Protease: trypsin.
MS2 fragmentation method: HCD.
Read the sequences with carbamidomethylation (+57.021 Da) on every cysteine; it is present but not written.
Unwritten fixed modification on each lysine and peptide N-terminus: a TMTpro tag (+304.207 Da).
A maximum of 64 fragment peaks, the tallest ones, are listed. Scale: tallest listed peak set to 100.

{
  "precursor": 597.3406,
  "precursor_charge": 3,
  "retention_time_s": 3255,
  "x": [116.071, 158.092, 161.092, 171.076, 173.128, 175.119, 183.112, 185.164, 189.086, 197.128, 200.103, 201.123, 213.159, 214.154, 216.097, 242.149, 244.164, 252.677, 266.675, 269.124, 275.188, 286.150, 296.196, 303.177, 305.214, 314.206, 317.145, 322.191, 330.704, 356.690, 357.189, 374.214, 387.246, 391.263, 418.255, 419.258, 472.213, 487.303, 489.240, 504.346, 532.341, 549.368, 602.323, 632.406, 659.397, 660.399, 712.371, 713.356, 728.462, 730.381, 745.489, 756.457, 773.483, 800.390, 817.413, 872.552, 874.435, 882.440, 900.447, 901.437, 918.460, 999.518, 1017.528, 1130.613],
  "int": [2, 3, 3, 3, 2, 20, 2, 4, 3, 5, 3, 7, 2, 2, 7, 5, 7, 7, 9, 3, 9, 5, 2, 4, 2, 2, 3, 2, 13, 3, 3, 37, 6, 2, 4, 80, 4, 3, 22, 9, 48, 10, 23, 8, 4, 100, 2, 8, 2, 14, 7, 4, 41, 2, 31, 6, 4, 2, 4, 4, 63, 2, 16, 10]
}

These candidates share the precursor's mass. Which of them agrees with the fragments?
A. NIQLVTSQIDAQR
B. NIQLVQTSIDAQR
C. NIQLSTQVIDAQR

A, namely NIQLVTSQIDAQR. Totals of matched b and y ions: 15 for A, 13 for B and 11 for C.

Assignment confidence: near certain, 99%
Annotated peaks: 660.40 (b3), 419.26 (b1), 918.46 (y8), 532.34 (b2), 773.48 (b4), 374.21 (y3), 817.41 (y7), 602.32 (y5), 489.24 (y4), 175.12 (y1), 1017.53 (y9), 730.38 (y6), 1130.61 (y10), 504.35 (a2), 713.36 (y6-NH3), 632.41 (a3), 745.49 (a4), 216.10 (int SQ), 201.12 (int VT), 872.55 (b5), 286.15 (y2-NH3), 242.15 (int IQ), 185.16 (int LV-CO), 756.46 (b4-NH3), 901.44 (y8-NH3), 303.18 (y2), 900.45 (y8-H2O), 472.21 (y4-NH3), 357.19 (y3-NH3), 171.08 (int TS-H2O), 161.09 (int TS-CO), 158.09 (y1-NH3), 189.09 (int TS), 317.15 (int TSQ), 356.69 (y6-H2O++), 200.10 (int AQ), 305.21 (cleaved tag), 173.13 (int VT-CO), 999.52 (y9-H2O), 800.39 (y7-NH3), 712.37 (y6-H2O), 391.26 (a1), 214.15 (int IQ-CO), 183.11 (int VT-H2O), 296.20 (int LVT-H2O), 314.21 (int LVT), 213.16 (int LV)